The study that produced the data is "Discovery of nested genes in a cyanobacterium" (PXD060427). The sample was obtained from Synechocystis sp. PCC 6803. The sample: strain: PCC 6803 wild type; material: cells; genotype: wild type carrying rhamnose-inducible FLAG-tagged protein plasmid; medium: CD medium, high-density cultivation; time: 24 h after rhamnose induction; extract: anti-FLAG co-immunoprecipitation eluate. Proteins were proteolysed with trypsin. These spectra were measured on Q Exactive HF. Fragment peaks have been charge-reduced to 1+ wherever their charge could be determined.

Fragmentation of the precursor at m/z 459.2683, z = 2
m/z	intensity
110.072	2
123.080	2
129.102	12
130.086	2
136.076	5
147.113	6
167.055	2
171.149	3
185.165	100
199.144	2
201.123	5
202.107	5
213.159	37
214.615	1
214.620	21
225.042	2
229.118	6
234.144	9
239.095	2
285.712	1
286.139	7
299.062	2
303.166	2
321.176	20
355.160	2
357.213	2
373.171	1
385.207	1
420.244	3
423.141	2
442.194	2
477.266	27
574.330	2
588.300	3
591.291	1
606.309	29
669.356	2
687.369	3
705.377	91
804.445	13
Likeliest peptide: LVVEGVSSK
Estimated probability: 99%
Monoisotopic mass: 916.5229 Da
Precursor mass error: -1.0 ppm
Matched intensity: 87%
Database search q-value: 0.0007
Protein: Slr0442 protein (slr0442, P74375)
Position in protein: 192-200
Taxon: Synechocystis sp.
Neutral mass: 916.522 Da
Peak labels:
129.102 y1-H2O
130.086 y1-NH3
147.113 y1
171.149 internal VV-CO
185.165 a2
199.144 internal VV
201.123 internal VE-CO
213.159 b2
229.118 internal VE
234.144 y2
286.139 internal VEG
303.166 y3-H2O
321.176 y3
373.171 internal EGVS
385.207 internal VVEG
420.244 y4
477.266 y5
588.300 y6-H2O
606.309 y6
687.369 y7-H2O
705.377 y7
804.445 y8